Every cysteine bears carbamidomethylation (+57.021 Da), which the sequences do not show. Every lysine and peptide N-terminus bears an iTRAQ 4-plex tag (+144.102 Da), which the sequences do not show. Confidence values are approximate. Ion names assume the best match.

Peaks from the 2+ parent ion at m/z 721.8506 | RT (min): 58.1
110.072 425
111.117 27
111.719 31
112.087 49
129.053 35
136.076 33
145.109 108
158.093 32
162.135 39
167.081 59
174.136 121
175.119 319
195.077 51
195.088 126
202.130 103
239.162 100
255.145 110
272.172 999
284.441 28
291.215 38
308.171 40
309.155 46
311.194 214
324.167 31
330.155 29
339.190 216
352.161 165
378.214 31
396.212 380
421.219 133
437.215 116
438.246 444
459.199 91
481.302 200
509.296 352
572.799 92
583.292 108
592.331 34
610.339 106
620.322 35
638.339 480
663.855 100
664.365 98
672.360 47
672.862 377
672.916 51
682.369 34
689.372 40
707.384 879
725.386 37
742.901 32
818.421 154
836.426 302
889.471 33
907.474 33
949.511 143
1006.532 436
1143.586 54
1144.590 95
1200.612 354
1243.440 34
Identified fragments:
y2: 272.17
y7-H3PO4: 707.38
b5: 638.34
y4-H3PO4: 438.25
y10-H3PO4: 1006.53
immonium H: 110.07
b3: 396.21
parent-H3PO4++: 672.86
b4: 509.30
y1: 175.12
b2: 339.19
a2: 311.19
a4: 481.30
b7-H2O: 818.42
y9-H3PO4: 949.51
HG internal: 195.09
a1: 174.14
HGLE internal: 437.22
y2-NH3: 255.15
intact tag: 145.11
a5: 610.34
b1: 202.13
y11-H3PO4: 1143.59
immonium R-NH3: 112.09
HGL internal: 308.17
b5-H2O: 620.32
b8-H2O: 889.47
b8: 907.47
y1-NH3: 158.09
Peptide call: GHGLEPTAPS[Phospho]PR
Posterior probability: 75%
Could also be: GHGLEPT[Phospho]APSPR (confidence 20%)
Protein: Proline-rich protein 12 (Prr12, E9PYL2)

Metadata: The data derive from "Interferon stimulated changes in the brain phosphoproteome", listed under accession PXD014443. organism=Mus musculus. Protein cleavage by trypsin. These spectra were measured on Q Exactive.